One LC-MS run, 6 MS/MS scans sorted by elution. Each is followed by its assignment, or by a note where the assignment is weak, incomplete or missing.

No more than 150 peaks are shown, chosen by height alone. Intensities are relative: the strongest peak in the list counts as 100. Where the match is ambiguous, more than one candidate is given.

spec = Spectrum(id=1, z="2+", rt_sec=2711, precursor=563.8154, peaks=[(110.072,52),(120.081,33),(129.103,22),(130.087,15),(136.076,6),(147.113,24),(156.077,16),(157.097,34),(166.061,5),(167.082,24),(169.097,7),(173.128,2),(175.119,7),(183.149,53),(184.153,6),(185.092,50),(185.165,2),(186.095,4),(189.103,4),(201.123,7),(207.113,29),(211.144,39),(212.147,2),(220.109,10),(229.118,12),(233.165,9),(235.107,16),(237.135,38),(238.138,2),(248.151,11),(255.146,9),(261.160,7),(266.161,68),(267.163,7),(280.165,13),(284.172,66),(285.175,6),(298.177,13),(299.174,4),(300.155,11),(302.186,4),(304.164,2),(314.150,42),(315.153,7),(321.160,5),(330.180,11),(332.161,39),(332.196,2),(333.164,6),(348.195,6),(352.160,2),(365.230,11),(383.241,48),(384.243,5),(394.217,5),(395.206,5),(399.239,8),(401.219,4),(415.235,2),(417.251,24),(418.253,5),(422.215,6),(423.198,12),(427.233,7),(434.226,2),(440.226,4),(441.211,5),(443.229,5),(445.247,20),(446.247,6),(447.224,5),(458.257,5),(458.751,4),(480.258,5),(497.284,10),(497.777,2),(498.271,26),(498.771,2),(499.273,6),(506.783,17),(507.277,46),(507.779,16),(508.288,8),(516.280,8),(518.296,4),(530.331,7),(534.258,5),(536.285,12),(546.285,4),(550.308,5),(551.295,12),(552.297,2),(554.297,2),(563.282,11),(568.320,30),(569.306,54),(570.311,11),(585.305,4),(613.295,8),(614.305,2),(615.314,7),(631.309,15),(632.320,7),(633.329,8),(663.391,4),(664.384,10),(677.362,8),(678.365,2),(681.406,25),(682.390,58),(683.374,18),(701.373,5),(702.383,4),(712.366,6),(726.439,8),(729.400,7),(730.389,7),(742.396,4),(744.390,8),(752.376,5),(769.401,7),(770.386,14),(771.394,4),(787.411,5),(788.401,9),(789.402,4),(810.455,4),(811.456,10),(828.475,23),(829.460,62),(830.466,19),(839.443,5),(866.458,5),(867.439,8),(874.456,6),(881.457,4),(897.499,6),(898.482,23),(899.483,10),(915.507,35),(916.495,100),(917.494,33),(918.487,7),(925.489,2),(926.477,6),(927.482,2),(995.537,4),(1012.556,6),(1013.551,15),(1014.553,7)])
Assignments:
ion	m/z
y1	147.113
y2	284.172
y3	383.241
y4	498.271
y5	569.306
y6	682.390
y7	829.460
y7++	415.235
y8	916.495
y8++	458.751
y9	1013.551
y9++	507.277
b2	211.144
b3	298.177
b4	445.247
b7	744.390
y1-H2O	129.103
y1-NH3	130.087
y2-H2O	266.161
y3-H2O	365.230
y4-H2O	480.258
y8-H2O	898.482
y9-H2O	995.537
b3-H2O	280.165
b4-H2O	427.233
a2	183.149
a4	417.251
internal PS-CO	157.097
internal PS-H2O	167.082
internal PS	185.092
internal SF-CO	207.113
internal FL-CO	233.165
internal SF	235.107
internal VH	237.135
internal FL	261.160
internal LAN(deam)	300.155
internal PSF-H2O	314.150
internal SFL-H2O	330.180
internal PSF	332.161
internal FLA	332.196
internal SFL	348.195
internal N(deam)VH	352.160
internal AN(deam)VH	423.198
internal FLAN(deam)	447.224
internal PSFLA	516.280
internal PSFLAN(deam)	631.309
imm. H	110.072
imm. F	120.081
a2 M+1	184.153
internal PS M+1	186.095
b2 M+1	212.147
internal VH M+1	238.138
y2-H2O M+1	267.163
y2 M+1	285.175
internal PSF-H2O M+1	315.153
internal PSF M+1	333.164
y3 M+1	384.243
a4 M+1	418.253
b4 M+1	446.247
y4 M+1	499.273
y9++ M+1	507.779
y5 M+1	570.311
y7 M+1	830.466
y8-H2O M+1	899.483
y8 M+1	917.494
y9 M+1	1014.553
Ranked matches:
1. LPSFLAN(deam)VHK (confidence 99%)

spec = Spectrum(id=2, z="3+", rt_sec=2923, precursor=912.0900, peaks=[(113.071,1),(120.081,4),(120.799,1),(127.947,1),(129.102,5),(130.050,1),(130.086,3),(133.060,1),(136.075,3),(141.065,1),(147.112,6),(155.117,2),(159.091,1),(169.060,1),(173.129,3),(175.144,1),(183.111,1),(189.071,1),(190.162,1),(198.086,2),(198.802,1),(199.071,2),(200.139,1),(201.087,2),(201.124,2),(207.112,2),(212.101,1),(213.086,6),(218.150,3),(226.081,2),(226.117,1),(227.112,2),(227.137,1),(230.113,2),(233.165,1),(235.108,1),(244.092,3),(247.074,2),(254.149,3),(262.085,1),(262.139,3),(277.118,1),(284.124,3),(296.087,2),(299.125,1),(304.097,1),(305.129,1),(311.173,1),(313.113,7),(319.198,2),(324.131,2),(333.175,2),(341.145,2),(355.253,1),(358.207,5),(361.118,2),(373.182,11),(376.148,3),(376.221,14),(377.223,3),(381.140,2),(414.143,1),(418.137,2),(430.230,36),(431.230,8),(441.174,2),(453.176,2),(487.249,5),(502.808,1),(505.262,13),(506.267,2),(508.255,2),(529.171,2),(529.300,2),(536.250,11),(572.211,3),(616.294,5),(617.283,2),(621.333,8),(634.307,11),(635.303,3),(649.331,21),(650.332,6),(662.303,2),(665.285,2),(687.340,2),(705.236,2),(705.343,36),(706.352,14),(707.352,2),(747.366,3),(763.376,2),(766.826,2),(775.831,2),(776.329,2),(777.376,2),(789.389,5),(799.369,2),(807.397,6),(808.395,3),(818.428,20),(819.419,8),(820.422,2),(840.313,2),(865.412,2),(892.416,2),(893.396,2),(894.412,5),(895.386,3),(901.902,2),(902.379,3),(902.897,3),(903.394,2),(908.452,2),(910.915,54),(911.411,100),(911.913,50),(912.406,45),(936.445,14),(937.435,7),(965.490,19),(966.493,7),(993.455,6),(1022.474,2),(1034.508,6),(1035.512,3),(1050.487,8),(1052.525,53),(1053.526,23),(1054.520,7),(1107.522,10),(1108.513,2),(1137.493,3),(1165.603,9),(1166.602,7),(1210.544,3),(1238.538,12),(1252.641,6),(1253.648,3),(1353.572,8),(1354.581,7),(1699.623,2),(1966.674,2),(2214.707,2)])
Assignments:
ion	m/z
y1	147.112
y2	218.150
y3	319.198
y4	376.221
y5	505.262
y6	634.307
y7	705.343
y8	818.428
y9	965.490
y10	1052.525
y11	1165.603
y12	1252.641
b3	373.182
b4	536.250
b5	649.331
b7	807.397
b8	936.445
b9	993.455
b10	1050.487
b11	1107.522
b12	1238.538
b13	1353.572
y1-H2O	129.102
y1-NH3	130.086
y2-H2O	200.139
y2-NH3	201.124
y4-H2O	358.207
y5-H2O	487.249
y6-H2O	616.294
y6-NH3	617.283
y7-H2O	687.340
y10-H2O	1034.508
b2-H2O	199.071
b7-H2O	789.389
a4	508.255
a5	621.333
a8	908.452
internal GM	189.071
internal AE	201.087
internal SF-CO	207.112
internal EGG-H2O	226.081
internal GTA	230.113
internal SF	235.108
internal EGG	244.092
internal MD	247.074
internal GMD	304.097
internal GGMD	361.118
imm. F	120.081
imm. Y	136.075
y4 M+1	377.223
y5 M+1	506.267
b5 M+1	650.332
y7 M+1	706.352
y7 M+2	707.352
b7 M+1	808.395
y9 M+1	966.493
y10-H2O M+1	1035.512
y10 M+1	1053.526
y10 M+2	1054.520
y11 M+1	1166.602
y12 M+1	1253.648
b13 M+1	1354.581
Ranked matches:
1. SERYIGTEGGGMDQ(deam)SISFLAEEGTAK (confidence 55%)
2. SERYIGTEGGGMDQSISFLAEEGTAK isolated at M+1 (confidence 45%)

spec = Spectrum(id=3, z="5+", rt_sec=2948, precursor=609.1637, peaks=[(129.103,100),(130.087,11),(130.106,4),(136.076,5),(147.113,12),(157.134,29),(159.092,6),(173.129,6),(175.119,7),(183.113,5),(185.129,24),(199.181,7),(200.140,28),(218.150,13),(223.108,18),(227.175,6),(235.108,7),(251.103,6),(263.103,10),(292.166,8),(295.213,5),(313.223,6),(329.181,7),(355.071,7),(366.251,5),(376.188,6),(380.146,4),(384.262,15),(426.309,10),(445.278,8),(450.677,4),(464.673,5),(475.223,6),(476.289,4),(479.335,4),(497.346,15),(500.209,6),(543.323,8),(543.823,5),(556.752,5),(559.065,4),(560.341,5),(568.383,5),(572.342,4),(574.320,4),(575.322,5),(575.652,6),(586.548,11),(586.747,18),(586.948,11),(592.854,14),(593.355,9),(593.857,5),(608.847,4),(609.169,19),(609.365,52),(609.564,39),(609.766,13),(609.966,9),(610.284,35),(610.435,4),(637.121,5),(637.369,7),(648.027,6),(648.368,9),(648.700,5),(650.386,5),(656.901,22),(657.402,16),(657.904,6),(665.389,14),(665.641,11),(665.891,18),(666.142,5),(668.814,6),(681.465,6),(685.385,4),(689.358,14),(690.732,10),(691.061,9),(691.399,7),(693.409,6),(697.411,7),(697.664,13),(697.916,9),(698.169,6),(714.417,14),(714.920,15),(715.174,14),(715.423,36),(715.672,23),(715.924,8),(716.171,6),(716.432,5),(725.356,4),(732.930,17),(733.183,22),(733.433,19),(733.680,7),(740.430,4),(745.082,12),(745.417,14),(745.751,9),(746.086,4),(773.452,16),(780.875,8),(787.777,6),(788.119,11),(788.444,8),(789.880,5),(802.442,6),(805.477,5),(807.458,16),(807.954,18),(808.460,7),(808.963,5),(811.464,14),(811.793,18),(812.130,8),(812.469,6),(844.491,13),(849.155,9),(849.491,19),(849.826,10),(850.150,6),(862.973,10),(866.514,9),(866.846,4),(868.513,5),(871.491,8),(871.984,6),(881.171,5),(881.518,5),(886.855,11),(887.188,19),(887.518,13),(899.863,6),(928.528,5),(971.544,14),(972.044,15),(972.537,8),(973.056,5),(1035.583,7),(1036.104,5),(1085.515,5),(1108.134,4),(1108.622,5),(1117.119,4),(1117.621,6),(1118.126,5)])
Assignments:
ion	m/z
y1	147.113
y2	218.150
y4	445.278
y5	574.320
y9++	543.323
y10++	592.854
y11++	656.901
y12++	714.417
y13++	807.458
y14++	871.491
y16++	971.544
y16+++	648.027
y17++	1035.583
y17+++	690.732
y18++	1117.119
y18+++	745.082
y19+++	787.777
y20+++	811.464
y21+++	849.155
y22+++	886.855
y24^5	572.342
y25^5	586.548
b2	185.129
b4	384.262
b5	497.346
b7	681.465
b22+++	866.514
y1-H2O	129.103
y1-NH3	130.087
y2-H2O	200.140
y3-NH3	329.181
y14-NH3++	862.973
y18-H2O++	1108.134
b4-H2O	366.251
b5-H2O	479.335
a2	157.134
internal AKL	313.223
internal AKLL	426.309
internal LAKY	476.289
imm. Y	136.076
imm. W	159.092
y1-H2O M+1	130.106
y9++ M+1	543.823
y25^5 M+1	586.747
y25^5 M+2	586.948
y10++ M+1	593.355
y10++ M+2	593.857
y16+++ M+1	648.368
y16+++ M+2	648.700
y11++ M+1	657.402
y11++ M+2	657.904
y17+++ M+1	691.061
y17+++ M+2	691.399
y12++ M+1	714.920
y18+++ M+1	745.417
y18+++ M+2	745.751
y18+++ M+3	746.086
y19+++ M+1	788.119
y13++ M+1	807.954
y13++ M+2	808.460
y13++ M+3	808.963
y20+++ M+1	811.793
y20+++ M+2	812.130
y20+++ M+3	812.469
y21+++ M+1	849.491
y21+++ M+2	849.826
b22+++ M+1	866.846
y22+++ M+1	887.188
y22+++ M+2	887.518
y16++ M+1	972.044
y18++ M+1	1117.621
y18++ M+2	1118.126
Ranked matches:
1. LAAKLLAKYKSLQWDKVLRLEEVQAK (confidence 99%)

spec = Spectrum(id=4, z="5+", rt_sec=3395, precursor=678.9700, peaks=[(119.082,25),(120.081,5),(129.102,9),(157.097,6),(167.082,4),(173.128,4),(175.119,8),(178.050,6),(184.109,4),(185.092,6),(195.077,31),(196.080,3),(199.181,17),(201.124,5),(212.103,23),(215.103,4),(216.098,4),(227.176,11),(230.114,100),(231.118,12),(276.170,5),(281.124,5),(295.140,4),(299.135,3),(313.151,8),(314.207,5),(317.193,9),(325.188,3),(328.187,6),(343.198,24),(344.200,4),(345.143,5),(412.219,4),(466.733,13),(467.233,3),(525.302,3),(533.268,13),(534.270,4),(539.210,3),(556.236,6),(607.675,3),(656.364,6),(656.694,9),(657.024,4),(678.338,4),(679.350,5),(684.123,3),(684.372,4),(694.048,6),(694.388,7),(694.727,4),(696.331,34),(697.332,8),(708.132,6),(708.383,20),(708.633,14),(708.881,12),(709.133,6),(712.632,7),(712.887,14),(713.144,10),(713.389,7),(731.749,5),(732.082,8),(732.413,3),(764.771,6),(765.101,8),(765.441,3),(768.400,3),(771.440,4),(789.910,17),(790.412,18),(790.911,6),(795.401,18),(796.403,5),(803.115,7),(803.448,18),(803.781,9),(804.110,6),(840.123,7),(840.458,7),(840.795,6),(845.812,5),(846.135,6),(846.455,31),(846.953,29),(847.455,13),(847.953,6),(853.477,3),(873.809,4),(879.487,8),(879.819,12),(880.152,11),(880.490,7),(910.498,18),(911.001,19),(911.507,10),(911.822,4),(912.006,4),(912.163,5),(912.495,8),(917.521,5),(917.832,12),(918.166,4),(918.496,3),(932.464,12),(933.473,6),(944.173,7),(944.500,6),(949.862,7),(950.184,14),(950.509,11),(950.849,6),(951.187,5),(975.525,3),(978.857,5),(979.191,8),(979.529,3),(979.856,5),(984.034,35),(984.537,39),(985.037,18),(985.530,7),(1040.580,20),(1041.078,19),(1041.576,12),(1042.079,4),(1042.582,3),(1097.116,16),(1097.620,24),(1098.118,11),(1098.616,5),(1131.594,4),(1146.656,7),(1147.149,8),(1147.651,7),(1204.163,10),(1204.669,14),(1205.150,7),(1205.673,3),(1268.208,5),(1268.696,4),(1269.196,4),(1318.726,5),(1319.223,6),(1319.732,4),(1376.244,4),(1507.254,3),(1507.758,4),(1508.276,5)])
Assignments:
ion	m/z
y1	175.119
y3	317.193
y5	533.268
y6	696.331
y7	795.401
y8	932.464
y8++	466.733
y10	1131.594
y12++	708.383
y13++	789.910
y14++	846.455
y15++	910.498
y16++	984.034
y16+++	656.364
y17++	1040.580
y17+++	694.048
y18++	1097.116
y18+++	731.749
y19++	1146.656
y19+++	764.771
y20++	1204.163
y20+++	803.115
y21++	1268.208
y21+++	845.812
y22++	1318.726
y22+++	879.487
y23++	1376.244
y23+++	917.832
y24+++	950.184
b2	230.114
b3	343.198
y16-NH3++	975.525
b2-H2O	212.103
b3-H2O	325.188
b5-H2O	525.302
internal SP-CO	157.097
internal SP-H2O	167.082
internal LS-CO	173.128
internal SP	185.092
internal IL-CO	199.181
internal LS	201.124
internal DV	215.103
internal IL	227.176
internal FK	276.170
internal ILS	314.207
internal DVL	328.187
internal N(deam)TQ	345.143
imm. F	120.081
b2 M+1	231.118
b3 M+1	344.200
y8++ M+1	467.233
y5 M+1	534.270
y16+++ M+1	656.694
y16+++ M+2	657.024
y17+++ M+1	694.388
y17+++ M+2	694.727
y6 M+1	697.332
y12++ M+1	708.881
y18+++ M+1	732.082
y18+++ M+2	732.413
y19+++ M+1	765.101
y19+++ M+2	765.441
y13++ M+1	790.412
y13++ M+2	790.911
y7 M+1	796.403
y20+++ M+1	803.448
y20+++ M+2	803.781
y20+++ M+3	804.110
y14++ M+1	846.953
y14++ M+2	847.455
y14++ M+3	847.953
y22+++ M+1	879.819
y22+++ M+2	880.152
y22+++ M+3	880.490
y15++ M+1	911.001
y15++ M+2	911.507
y15++ M+3	912.006
y23+++ M+1	918.166
y23+++ M+2	918.496
y8 M+1	933.473
y16++ M+1	984.537
y16++ M+2	985.037
y16++ M+3	985.530
y17++ M+1	1041.078
y17++ M+2	1041.576
y17++ M+3	1042.079
y18++ M+1	1097.620
y18++ M+2	1098.118
y18++ M+3	1098.616
y19++ M+1	1147.149
y19++ M+2	1147.651
y20++ M+1	1204.669
y22++ M+1	1319.223
y22++ M+2	1319.732
Ranked matches:
1. TQILSPN(deam)TQDVLIFKLYQRAKHVYSEAAR (confidence 85%)
2. TQILSPNTQDVLIFKLYQRAKHVYSEAAR isolated at M+1 (confidence 10%)

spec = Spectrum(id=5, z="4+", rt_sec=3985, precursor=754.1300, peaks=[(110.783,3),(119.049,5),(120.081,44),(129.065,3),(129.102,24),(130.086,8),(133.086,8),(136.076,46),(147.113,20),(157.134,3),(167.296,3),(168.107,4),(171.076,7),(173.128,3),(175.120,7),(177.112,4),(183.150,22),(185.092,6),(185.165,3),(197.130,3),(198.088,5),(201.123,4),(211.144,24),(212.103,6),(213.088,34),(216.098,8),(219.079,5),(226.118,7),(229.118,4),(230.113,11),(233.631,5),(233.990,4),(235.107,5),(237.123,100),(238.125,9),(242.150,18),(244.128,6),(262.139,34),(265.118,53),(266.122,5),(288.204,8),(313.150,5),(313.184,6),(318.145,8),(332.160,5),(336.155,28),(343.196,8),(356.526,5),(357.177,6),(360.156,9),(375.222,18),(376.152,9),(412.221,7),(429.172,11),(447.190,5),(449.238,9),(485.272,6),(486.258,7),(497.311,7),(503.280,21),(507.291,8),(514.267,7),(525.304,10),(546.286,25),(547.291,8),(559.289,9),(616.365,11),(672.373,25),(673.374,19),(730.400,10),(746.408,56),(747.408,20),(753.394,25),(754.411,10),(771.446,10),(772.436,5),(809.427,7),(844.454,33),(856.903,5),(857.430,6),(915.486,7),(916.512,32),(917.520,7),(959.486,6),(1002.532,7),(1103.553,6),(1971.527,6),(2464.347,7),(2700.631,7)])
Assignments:
ion	m/z
y1	147.113
y2	262.139
y3	375.222
y4	503.280
y5	616.365
y6	730.400
y7	844.454
y8	915.486
y9	1002.532
y10	1103.553
y15++	856.903
b2	265.118
b3	336.155
b4	449.238
y1-H2O	129.102
y1-NH3	130.086
y2-H2O	244.128
y4-H2O	485.272
y4-NH3	486.258
b3-H2O	318.145
b5-H2O	559.289
b6-H2O	672.373
b9-NH3	959.486
a2	237.123
internal PL-CO	183.150
internal PD-CO	185.092
internal NT-H2O	198.088
internal ID-CO	201.123
internal PL	211.144
internal NP	212.103
internal PD	213.088
internal NT	216.098
internal ID	229.118
internal YA	235.107
internal LQ	242.150
internal TNP	313.150
internal ALQ	313.184
internal QID	357.177
internal PDF	360.156
internal YPD	376.152
imm. F	120.081
imm. Y	136.076
a2 M+1	238.125
b2 M+1	266.122
b6-H2O M+1	673.374
Ranked matches:
1. TYALQLANTNPLYPDFSTSANNIQIDK isolated at M+1 (confidence 85%)

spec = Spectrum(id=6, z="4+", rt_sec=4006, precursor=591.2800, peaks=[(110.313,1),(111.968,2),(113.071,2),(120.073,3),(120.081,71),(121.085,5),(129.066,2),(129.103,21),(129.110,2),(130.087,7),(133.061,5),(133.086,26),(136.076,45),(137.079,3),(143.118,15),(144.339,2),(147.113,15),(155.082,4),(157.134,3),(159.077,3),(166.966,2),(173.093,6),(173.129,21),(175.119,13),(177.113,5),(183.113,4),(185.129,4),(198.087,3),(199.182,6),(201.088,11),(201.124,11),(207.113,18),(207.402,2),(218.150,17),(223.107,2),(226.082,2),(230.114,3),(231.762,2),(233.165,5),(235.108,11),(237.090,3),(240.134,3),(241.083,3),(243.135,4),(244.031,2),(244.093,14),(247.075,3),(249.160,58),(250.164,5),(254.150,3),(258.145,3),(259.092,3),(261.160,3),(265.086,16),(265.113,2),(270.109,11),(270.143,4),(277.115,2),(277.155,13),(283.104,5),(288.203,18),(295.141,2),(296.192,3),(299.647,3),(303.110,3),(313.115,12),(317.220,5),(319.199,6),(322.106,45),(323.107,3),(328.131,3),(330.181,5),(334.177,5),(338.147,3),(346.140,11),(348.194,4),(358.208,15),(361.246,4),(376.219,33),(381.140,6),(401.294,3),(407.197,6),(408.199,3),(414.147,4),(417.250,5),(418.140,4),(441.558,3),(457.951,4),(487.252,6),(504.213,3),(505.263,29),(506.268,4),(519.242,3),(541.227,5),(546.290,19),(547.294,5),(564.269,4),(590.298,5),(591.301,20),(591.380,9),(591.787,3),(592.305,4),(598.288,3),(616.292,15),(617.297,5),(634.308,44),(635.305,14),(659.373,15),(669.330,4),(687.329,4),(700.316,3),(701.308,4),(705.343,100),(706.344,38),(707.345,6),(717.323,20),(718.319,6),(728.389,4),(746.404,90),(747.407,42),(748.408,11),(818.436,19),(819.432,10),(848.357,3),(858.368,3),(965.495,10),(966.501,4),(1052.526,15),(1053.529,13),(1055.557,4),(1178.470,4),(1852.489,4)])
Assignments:
ion	m/z
y1	147.113
y2	218.150
y3	319.199
y4	376.219
y5	505.263
y6	634.308
y7	705.343
y8	818.436
y9	965.495
y10	1052.526
b2	277.155
b3	334.177
b5	564.269
y1-H2O	129.103
y1-NH3	130.087
y2-NH3	201.124
y4-H2O	358.208
y5-H2O	487.252
y6-H2O	616.292
y7-H2O	687.329
b8-H2O	717.323
b9-H2O	848.357
b12-H2O	1178.470
a2	249.160
internal TA-H2O	155.082
internal LA-CO	157.134
internal GT	159.077
internal TA	173.093
internal LA	185.129
internal AE	201.088
internal SF-CO	207.113
internal GTA	230.114
internal FL-CO	233.165
internal SF	235.108
internal EE-H2O	241.083
internal DQ	244.093
internal MD	247.075
internal EE	259.092
internal FL	261.160
internal ISF-H2O	330.181
internal ISF	348.194
imm. F	120.081
imm. Y	136.076
imm. F M+1	121.085
imm. Y M+1	137.079
a2 M+1	250.164
y5 M+1	506.268
y6-H2O M+1	617.297
y6 M+1	635.305
y7 M+1	706.344
y7 M+2	707.345
y9 M+1	966.501
y10 M+1	1053.529
Ranked matches:
1. YIGTEGGGMDQSISFLAEEGTAK isolated at M+1 (confidence 90%)

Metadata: The sample comes from Homo sapiens. The proteins underwent trypsin digestion. Fragmentation by HCD.